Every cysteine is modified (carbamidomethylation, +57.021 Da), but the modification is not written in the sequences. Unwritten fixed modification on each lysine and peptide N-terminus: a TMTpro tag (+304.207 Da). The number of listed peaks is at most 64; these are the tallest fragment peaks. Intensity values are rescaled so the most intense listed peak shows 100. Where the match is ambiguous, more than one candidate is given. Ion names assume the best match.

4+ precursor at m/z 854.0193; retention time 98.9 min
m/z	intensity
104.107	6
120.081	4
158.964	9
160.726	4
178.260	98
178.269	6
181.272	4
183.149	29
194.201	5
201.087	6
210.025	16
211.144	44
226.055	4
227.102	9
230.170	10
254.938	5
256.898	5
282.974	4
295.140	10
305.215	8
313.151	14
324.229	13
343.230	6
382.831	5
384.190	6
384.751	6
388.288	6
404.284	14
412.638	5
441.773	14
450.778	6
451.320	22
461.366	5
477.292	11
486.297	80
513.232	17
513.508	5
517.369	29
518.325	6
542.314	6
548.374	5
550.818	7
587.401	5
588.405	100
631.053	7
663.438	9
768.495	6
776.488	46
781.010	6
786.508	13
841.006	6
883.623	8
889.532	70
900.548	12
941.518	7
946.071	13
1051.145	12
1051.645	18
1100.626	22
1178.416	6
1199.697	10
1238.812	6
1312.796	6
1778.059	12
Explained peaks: 183.149 -> int LP-CO, 201.087 -> int AE, 211.144 -> int LP, 227.102 -> int PE, 295.140 -> int PTN-H2O, 305.215 -> tag ion, 313.151 -> int PTN, 324.229 -> int LPI, 384.190 -> int APTN, 404.284 -> b1, 451.320 -> y1, 513.232 -> int PTNAE, 517.369 -> b2, 588.405 -> b3, 631.053 -> y11+++, 663.438 -> y6++, 768.495 -> b5-H2O, 776.488 -> y8++, 786.508 -> b5, 841.006 -> y9++, 883.623 -> y2, 889.532 -> y10++, 900.548 -> b6, 946.071 -> y11++, 1051.145 -> y13++, 1051.645 -> y13++ M+1, 1100.626 -> b8, 1199.697 -> b9, 1312.796 -> b10, 1778.059 -> y10
Proposed peptide: VIAPTNAEVLPILPEPESLELKK (99%)
PTMs: only the fixed ones | Formula: C139[13C]21H269N29[15N]6O44 | Theoretical neutral mass: 3412.0414 Da | Precursor mass error: +2.0 ppm | Bond coverage: 15 of 22 | Protein: MAP kinase-activating death domain protein (Madd, Q80U28) | Residues: 403-425 | Taxon: Mus musculus | Precursor neutral mass: 3412.048 Da | Stretches of unproven order: P4-T5, A7-E8, P11-I12, P16-E17, S18-L21

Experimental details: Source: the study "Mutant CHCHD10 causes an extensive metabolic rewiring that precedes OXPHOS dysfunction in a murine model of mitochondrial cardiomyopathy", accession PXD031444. Sample: Mus musculus. The digest was prepared with trypsin. Note that the data were acquired on Orbitrap Fusion Lumos with HCD fragmentation.